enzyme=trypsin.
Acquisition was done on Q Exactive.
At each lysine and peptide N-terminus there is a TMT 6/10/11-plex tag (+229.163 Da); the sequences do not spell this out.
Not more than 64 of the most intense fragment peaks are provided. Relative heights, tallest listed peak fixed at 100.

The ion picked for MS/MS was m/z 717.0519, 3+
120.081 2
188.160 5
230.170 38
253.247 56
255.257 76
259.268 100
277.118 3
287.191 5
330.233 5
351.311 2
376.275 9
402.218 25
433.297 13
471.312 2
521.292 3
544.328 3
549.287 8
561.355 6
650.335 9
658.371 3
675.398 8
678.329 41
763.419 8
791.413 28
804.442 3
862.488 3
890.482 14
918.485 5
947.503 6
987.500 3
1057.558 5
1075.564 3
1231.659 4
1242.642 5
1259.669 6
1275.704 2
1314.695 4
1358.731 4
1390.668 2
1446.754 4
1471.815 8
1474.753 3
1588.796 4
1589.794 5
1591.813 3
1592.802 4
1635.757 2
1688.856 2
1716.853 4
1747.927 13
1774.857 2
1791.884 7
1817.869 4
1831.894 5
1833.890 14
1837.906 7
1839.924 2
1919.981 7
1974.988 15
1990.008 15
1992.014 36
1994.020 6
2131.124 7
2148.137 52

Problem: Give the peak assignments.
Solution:
376.275  y(1) +K
433.297  y(2) +G
561.355  y(3) +Q
675.398  y(4) +N
804.442  y(5) +E
918.485  y(6) +N
1259.669  y(9) +GQR
1358.731  y(10) +V
1471.815  y(11) +L
1747.927  y(13) +FE
287.191  b(1) +G
402.218  b(2) +D
549.287  b(3) +F
678.329  b(4) +E
791.413  b(5) +L
890.482  b(6) +V
947.503  b(7) +G
1075.564  b(8) +Q
1231.659  b(9) +R
1474.753  b(11) +NE
1588.796  b(12) +N
1716.853  b(13) +Q
544.328  y(3)-NH3
658.371  y(4)-NH3
1242.642  y(9)-NH3
1057.558  b(8)-H2O
521.292  a(3)
650.335  a(4)
763.419  a(5)
862.488  a(6)
1446.754  a(11)
1688.856  a(13)
120.081  imm. F
230.170  intact tag
1589.794  b(12) iso1

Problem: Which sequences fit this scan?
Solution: GDFELVGQRNENQGK, 0.99

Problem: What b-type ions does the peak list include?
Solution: b1, b2, b3, b4, b5, b6, b7, b8, b9, b11, b12 and b13.

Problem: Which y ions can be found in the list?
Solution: y1, y2, y3, y4, y5, y6, y9, y10, y11 and y13.

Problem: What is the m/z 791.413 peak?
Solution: The signal at m/z 791.413 is annotated b(5): the first 5 residues (GDFEL), charge 1+.